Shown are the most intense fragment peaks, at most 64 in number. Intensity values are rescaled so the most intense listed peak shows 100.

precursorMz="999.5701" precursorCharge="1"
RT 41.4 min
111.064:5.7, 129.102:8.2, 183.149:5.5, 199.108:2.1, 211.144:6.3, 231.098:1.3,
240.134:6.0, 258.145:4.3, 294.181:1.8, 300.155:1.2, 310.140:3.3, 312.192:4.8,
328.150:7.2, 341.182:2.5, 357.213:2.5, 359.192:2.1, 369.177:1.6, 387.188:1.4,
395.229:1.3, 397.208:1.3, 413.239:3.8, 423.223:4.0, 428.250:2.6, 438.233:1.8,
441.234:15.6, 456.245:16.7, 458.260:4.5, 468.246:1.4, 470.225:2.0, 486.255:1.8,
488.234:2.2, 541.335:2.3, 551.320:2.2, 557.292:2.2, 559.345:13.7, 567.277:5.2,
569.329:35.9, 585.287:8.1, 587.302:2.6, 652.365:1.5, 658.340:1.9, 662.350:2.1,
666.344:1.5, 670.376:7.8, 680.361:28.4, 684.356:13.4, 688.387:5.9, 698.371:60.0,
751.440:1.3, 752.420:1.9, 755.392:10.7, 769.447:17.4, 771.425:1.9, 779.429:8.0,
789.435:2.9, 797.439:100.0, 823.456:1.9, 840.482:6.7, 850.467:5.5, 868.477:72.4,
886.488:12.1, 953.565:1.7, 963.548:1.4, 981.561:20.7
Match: LPTEKEVAL
Estimated confidence: 99%
Modifications: none
Share of listed intensity explained: 89%
Bond coverage: 8 of 8
From protein: Microtubule-associated protein 4 (MAP4, P27816)
Location: 308-316
Taxon: Homo sapiens
Fragment annotation: 183.149 -> a2; 199.108 -> int(PT); 211.144 -> b2; 231.098 -> int(TE); 240.134 -> int(EK-H2O); 258.145 -> int(EK); 300.155 -> int(EVA); 310.140 -> int(PTE-H2O); 312.192 -> b3; 328.150 -> int(PTE); 341.182 -> int(TEK-H2O); 357.213 -> int(KEV); 359.192 -> int(TEK); 369.177 -> int(EKE-H2O); 387.188 -> int(EKE); 413.239 -> y4-H2O; 423.223 -> b4-H2O; 428.250 -> int(KEVA); 441.234 -> b4; 456.245 -> int(PTEK); 486.255 -> int(EKEV); 488.234 -> int(TEKE); 541.335 -> y5-H2O; 551.320 -> b5-H2O; 559.345 -> y5; 569.329 -> b5; 585.287 -> int(PTEKE); 670.376 -> y6-H2O; 680.361 -> b6-H2O; 684.356 -> int(PTEKEV); 688.387 -> y6; 698.371 -> b6; 769.447 -> a7; 771.425 -> y7-H2O; 779.429 -> b7-H2O; 789.435 -> y7; 797.439 -> b7; 840.482 -> a8; 850.467 -> b8-H2O; 868.477 -> b8; 886.488 -> y8; 981.561 -> precursor-H2O

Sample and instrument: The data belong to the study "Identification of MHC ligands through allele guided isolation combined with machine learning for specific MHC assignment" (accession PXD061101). Biological source: Homo sapiens. The sample: strain: LP-1; material: cell line MHC class I immunopeptides; extract: 35% acetonitrile C18 elution. The analysis was done without digesting the sample with a protease. MS2 spectra: HCD, acquired on Q Exactive.